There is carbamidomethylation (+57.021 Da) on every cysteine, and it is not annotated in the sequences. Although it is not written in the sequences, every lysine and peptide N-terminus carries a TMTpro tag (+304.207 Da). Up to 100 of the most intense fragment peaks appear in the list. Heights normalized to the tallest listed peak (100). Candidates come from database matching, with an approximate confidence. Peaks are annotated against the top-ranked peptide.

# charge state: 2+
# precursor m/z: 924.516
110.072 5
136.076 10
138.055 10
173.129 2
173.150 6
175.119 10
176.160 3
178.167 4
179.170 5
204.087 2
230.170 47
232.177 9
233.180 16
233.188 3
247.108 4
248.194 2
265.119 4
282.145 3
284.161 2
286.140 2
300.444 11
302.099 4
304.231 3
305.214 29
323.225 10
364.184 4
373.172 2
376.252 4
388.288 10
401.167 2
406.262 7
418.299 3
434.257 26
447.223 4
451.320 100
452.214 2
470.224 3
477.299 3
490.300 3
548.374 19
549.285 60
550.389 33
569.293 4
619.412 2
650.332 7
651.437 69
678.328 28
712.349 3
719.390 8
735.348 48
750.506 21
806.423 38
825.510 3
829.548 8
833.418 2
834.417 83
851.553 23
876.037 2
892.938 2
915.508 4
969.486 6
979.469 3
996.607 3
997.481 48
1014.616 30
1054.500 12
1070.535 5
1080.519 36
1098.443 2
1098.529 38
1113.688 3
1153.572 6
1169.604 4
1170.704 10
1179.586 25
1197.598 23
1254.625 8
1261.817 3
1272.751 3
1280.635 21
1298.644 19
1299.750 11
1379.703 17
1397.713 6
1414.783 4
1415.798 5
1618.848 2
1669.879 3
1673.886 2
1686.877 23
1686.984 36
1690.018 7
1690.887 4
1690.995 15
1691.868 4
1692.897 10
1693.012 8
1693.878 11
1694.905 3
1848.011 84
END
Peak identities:
m/z 451.320: y1
m/z 550.389: y2
m/z 651.437: y3
m/z 750.506: y4
m/z 851.553: y5
m/z 1014.616: y6
m/z 1113.688: y7
m/z 1170.704: y8
m/z 1299.750: y9
m/z 1414.783: y10
m/z 434.257: b1
m/z 549.285: b2
m/z 678.328: b3
m/z 735.348: b4
m/z 834.417: b5
m/z 997.481: b6
m/z 1098.529: b7
m/z 1197.598: b8
m/z 1298.644: b9
m/z 1397.713: b10
m/z 996.607: y6-H2O
m/z 979.469: b6-H2O
m/z 1080.519: b7-H2O
m/z 1179.586: b8-H2O
m/z 1280.635: b9-H2O
m/z 1379.703: b10-H2O
m/z 406.262: a1
m/z 650.332: a3
m/z 806.423: a5
m/z 969.486: a6
m/z 1070.535: a7
m/z 1169.604: a8
m/z 915.508: p-H2O(2+)
m/z 247.108: int YT-H2O
m/z 265.119: int YT
m/z 286.140: int EGV
m/z 302.099: int DEG
m/z 364.184: int VYT
m/z 401.167: int DEGV
m/z 136.076: imm. Y
m/z 305.214: tag ion
m/z 1415.798: y10+i
Putative peptide: EDEGVYTVTVK - almost certain
Modified residues: only the fixed ones; Formula: C70[13C]14H136N14[15N]4O27; Share of listed intensity explained: 65%; Backbone bonds with an ion: 10 of 10; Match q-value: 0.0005; Protein: Myosin-binding protein C, cardiac-type (MYBPC3, Q14896); Protein positions: 744-754; Taxon: Homo sapiens; Precursor neutral mass: 1847.017 Da; Order not fixed by the main ion series: none

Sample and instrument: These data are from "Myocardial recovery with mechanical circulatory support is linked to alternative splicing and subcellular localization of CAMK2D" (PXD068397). The sample material stems from Homo sapiens. Enzyme used for proteolysis: trypsin. Instrument for these spectra: Q Exactive HF-X. Fragments with a clear isotope pattern were recalculated as singly charged ions.